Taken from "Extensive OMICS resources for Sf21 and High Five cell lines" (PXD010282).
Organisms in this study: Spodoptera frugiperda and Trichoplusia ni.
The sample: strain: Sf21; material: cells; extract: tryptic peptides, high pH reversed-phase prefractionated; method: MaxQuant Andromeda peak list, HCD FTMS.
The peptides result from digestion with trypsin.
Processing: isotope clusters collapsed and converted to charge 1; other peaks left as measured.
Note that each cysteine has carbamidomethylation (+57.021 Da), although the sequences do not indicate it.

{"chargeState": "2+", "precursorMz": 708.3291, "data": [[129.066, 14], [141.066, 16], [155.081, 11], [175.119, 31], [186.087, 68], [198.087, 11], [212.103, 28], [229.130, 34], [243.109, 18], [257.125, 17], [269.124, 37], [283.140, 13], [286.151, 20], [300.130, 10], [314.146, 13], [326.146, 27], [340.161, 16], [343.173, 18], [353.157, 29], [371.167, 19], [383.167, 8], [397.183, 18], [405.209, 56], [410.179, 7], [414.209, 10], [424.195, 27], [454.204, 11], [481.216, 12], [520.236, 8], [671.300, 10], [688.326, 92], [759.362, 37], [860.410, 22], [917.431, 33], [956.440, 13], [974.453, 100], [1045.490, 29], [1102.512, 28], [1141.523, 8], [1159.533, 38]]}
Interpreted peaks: 129.066 is b2; 175.119 is y1; 186.087 is b3; 229.130 is a4; 243.109 is int(GGAG); 257.125 is b4; 286.151 is y2-H2O; 314.146 is b5; 343.173 is a6; 353.157 is b6-H2O; 371.167 is b6; 405.209 is y3; 424.195 is b7-H2O; 481.216 is b8-H2O; 520.236 is y4; 671.300 is y6-NH3; 688.326 is y6; 759.362 is y7; 860.410 is y8; 917.431 is y9; 956.440 is y10-H2O; 974.453 is y10; 1045.490 is y11; 1102.512 is y12; 1141.523 is y13-H2O; 1159.533 is y13
Candidate peptides:
#1 AGGAGGAGGTAPADTER - 0.99
Modified residues: none | Molecular formula: C55H90N20O24 | Precursor mass error: -0.0 ppm | Intensity explained: 78% | Bond coverage: 13 of 16 | Organism: Spodoptera frugiperda | Precursor neutral mass: 1414.644 Da | Residues the ladder does not order: A1-G2, P12-A13, T15-E16